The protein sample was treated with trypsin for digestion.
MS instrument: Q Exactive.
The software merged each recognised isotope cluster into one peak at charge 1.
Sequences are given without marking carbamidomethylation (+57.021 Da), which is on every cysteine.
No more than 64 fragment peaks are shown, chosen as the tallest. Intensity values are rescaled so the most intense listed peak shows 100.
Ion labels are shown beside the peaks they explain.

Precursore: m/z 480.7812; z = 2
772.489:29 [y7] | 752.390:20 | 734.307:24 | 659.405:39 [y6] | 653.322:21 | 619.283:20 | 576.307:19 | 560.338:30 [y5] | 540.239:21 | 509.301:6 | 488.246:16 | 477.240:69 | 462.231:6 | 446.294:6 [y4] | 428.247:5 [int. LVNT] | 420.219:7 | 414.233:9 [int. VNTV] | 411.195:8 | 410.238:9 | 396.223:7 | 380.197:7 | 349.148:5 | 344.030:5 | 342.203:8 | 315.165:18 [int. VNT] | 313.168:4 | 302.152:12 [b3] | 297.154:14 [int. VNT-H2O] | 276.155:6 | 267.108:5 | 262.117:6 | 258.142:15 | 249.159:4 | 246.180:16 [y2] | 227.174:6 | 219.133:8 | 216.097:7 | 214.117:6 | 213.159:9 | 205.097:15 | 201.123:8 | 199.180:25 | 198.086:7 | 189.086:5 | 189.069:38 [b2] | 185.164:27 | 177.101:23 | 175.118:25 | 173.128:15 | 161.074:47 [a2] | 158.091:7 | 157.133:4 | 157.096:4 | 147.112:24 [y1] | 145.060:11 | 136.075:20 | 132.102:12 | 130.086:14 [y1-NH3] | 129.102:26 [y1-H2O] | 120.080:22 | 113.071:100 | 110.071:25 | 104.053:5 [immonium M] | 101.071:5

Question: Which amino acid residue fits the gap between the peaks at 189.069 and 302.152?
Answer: Gap of 113.083 observed, consistent with residue mass 113.084 for leucine or isoleucine (L/I).

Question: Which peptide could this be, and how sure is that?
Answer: GMLVNTVVK
Confidence: very strong

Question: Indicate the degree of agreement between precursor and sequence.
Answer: Expected m/z 480.7810; deviation +0.5 ppm.

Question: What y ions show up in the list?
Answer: y1, y2, y4, y5, y6 and y7.

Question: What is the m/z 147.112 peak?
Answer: Identity of m/z 147.112: y1 - the last residue (K), charge 1+.